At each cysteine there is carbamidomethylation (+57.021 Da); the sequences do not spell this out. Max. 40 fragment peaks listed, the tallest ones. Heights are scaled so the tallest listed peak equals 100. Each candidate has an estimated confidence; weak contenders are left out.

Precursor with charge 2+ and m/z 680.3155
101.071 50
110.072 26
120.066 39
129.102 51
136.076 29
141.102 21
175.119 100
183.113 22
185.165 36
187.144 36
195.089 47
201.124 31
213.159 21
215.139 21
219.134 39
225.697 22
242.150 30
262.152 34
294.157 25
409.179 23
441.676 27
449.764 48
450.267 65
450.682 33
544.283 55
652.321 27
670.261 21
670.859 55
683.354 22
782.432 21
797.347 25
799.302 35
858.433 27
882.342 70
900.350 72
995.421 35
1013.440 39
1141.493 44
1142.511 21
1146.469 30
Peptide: GHVDCTETLQVT
Conf.: 99%
Modifications: only the fixed ones
Molecular formula: C55H90N16O22S
Calculated mass: 1358.6136 Da
Intensity explained: 50%
Bonds covered: 9 of 11
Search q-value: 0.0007
Specificity: one end was not made by the enzyme
Fragment annotation:
- 120.066: y1
- 219.134: y2
- 195.089: b2
- 294.157: b3
- 409.179: b4
- 670.261: b6
- 799.302: b7
- 900.350: b8
- 450.682: b8++
- 1013.440: b9
- 1141.493: b10
- 201.124: y2-H2O
- 882.342: b8-H2O
- 441.676: b8-H2O++
- 995.421: b9-H2O
- 187.144: int TL-CO
- 215.139: int TL
- 242.150: int LQ
- 101.071: imm(Q)
- 110.072: imm(H)

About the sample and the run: Organism: Streptomyces peucetius subsp. caesius. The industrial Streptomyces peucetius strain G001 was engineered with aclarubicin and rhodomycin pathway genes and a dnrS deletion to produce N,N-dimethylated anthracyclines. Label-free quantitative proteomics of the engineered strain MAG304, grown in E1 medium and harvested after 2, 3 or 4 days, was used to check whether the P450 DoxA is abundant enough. The protease used was trypsin. The peptide ions were fragmented by HCD; the mass spectrometer was Q Exactive HF.